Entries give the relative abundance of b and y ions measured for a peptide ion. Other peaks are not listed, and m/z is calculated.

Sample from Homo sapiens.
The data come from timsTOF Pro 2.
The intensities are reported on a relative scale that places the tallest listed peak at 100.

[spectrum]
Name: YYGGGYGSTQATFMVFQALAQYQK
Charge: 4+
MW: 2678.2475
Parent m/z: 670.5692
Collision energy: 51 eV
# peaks
> 275.1714[100] (y(2))
> 327.1339[44] (b(2))
> 384.1554[49] (b(3))
> 438.2347[42] (y(3))
> 441.1768[82] (b(4))
> 498.1983[59] (b(5))
> 566.2933[57] (y(4))
> 637.3304[96] (y(5))
> 718.2831[39] (b(7))
> 750.4145[62] (y(6))
> 805.3151[52] (b(8))
> 821.4516[55] (y(7))
> 949.5101[35] (y(8))
> 981.4931[17] (y(17)²⁺)
> 1034.4214[21] (b(10))
> 1096.5786[34] (y(9))
> 1105.4585[45] (b(11))
> 1206.5062[30] (b(12))

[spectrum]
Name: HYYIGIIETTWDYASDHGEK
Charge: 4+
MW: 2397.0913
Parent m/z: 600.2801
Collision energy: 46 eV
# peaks
> 301.1295[72] (b(2))
> 333.1768[64] (y(3))
> 464.1928[100] (b(3))
> 470.2358[62] (y(4))
> 577.2769[61] (b(4))
> 585.2627[62] (y(5))
> 634.2984[49] (b(5))
> 672.2947[26] (y(6))
> 743.3318[21] (y(7))
> 747.3824[27] (b(6))
> 906.3952[38] (y(8))
> 1021.4221[50] (y(9))
> 1207.5015[11] (y(10))

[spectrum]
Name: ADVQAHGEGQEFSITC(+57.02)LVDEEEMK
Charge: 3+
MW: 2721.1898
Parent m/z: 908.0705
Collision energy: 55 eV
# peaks
> 278.1533[80] (y(2))
> 407.1959[58] (y(3))
> 497.2229[82] (b(10)²⁺)
> 536.2385[85] (y(4))
> 561.7441[71] (b(11)²⁺)
> 622.2944[65] (b(6))
> 665.2811[53] (y(5))
> 678.7944[88] (b(13)²⁺)
> 679.3158[71] (b(7))
> 780.3080[80] (y(6))
> 808.3584[46] (b(8))
> 865.3799[43] (b(9))
> 865.3866[35] (y(14)²⁺)
> 879.3764[100] (y(7))
> 971.9518[51] (b(18)²⁺)
> 992.4605[46] (y(8))
> 993.4385[57] (b(10))
> 1022.4479[30] (y(17)²⁺)
> 1119.4882[39] (y(19)²⁺)
> 1122.4811[83] (b(11))
> 1152.4911[94] (y(9))
> 1253.5388[54] (y(10))
> 1268.5702[24] (y(22)²⁺)
> 1269.5494[21] (b(12))
> 1356.5815[20] (b(13))
> 1366.6229[55] (y(11))
> 1453.6549[36] (y(12))
> 1469.6655[47] (b(14))
> 1570.7133[18] (b(15))
> 1600.7233[30] (y(13))
> 1843.8279[39] (b(17))

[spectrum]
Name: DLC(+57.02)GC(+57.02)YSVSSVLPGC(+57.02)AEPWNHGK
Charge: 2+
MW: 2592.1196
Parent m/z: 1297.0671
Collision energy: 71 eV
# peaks
> 455.2361[36] (y(4))
> 606.2010[47] (b(5))
> 738.3682[100] (y(6))
> 769.2644[32] (b(6))
> 856.2964[12] (b(7))
> 867.4108[36] (y(7))
> 955.3648[25] (b(8))
> 1042.3969[25] (b(9))
> 1098.4785[25] (y(9))
> 1129.4288[27] (b(10))
> 1155.5000[31] (y(10))
> 1228.4973[26] (b(11))
> 1252.5527[36] (y(11))
> 1341.5813[30] (b(12))
> 1365.6368[36] (y(12))
> 1438.6342[14] (b(13))
> 1464.7052[6] (y(13))
> 1495.6555[21] (b(14))
> 1551.7373[5] (y(14))
> 1638.7693[14] (y(15))
> 1824.8698[12] (y(17))
> 1987.9331[22] (y(18))

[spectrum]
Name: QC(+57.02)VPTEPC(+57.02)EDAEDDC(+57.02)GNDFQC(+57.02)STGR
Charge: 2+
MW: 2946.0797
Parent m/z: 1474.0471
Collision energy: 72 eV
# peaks
> 289.0965[100] (b(2))
> 333.1881[48] (y(3))
> 388.1649[44] (b(3))
> 580.2508[46] (y(5))
> 586.2654[55] (b(5))
> 708.3093[44] (y(6))
> 715.3080[52] (b(6))
> 855.3777[24] (y(7))
> 970.4047[53] (y(8))
> 972.3914[16] (b(8))
> 1084.4476[71] (y(9))
> 1101.4340[17] (b(9))
> 1141.4691[29] (y(10))
> 1216.4609[42] (b(10))
> 1301.4998[28] (y(11))
> 1416.5267[38] (y(12))
> 1416.5406[28] (b(12))
> 1531.5536[44] (y(13))
> 1531.5675[68] (b(13))
> 1646.5945[46] (b(14))
> 1660.5962[36] (y(14))
> 1731.6333[41] (y(15))
> 1846.6603[43] (y(16))
> 1863.6466[7] (b(16))
> 1975.7029[6] (y(17))
> 1977.6896[14] (b(17))